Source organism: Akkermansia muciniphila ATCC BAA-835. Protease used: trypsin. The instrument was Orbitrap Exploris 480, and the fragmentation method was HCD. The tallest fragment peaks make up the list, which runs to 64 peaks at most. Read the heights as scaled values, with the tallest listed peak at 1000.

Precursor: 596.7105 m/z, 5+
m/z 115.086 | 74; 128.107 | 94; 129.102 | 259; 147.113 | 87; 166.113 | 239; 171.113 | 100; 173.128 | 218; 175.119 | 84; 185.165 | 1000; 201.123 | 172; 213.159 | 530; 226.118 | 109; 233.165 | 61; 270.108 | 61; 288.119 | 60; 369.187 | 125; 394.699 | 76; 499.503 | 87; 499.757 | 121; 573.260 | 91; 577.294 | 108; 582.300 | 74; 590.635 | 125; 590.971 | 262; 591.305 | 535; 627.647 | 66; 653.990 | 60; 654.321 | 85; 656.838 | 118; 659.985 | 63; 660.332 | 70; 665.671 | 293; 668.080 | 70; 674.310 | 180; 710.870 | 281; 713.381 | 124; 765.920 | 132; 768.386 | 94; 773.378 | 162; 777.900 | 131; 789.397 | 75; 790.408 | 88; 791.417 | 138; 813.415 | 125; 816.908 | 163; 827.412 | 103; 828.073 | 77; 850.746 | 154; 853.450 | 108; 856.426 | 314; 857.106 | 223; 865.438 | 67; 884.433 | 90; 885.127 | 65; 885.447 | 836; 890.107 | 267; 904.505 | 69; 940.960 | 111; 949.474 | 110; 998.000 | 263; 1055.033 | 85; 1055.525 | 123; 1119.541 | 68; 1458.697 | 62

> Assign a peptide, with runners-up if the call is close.
VIVTSNKENPQGSAEIMKAYRESQTAK
Match probability: 0.99

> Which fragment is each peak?
129.102,y_1-H2O
147.113,y_1
185.165,a_2
201.123,y_2-NH3
213.159,b_2
226.118,internal PQ
270.108,internal SAE-H2O
288.119,internal SAE
590.635,y_16^3+
590.971,y_16^3+ M+1
591.305,y_16^3+ M+2
656.838,y_11^2+
665.671,y_18^3+
713.381,b_14^2+
777.900,b_15^2+
789.397,y_21^3+
813.415,y_14^2+
827.412,y_22^3+
856.426,y_23^3+
885.447,y_16^2+
890.107,y_24^3+
940.960,y_17-NH3^2+
949.474,y_17^2+
998.000,y_18^2+
1055.033,y_19^2+
1119.541,y_20^2+

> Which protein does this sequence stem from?
Peptidase M16 domain protein (Amuc_0576, B2UPD6), residues 438 to 464.

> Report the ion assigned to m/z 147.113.
The annotation at m/z 147.113 is y_1, which stands for the last residue (K), charge 1+.

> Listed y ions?
y1, y11, y14, y16, y17, y18, y19, y20, y21, y22, y23 and y24.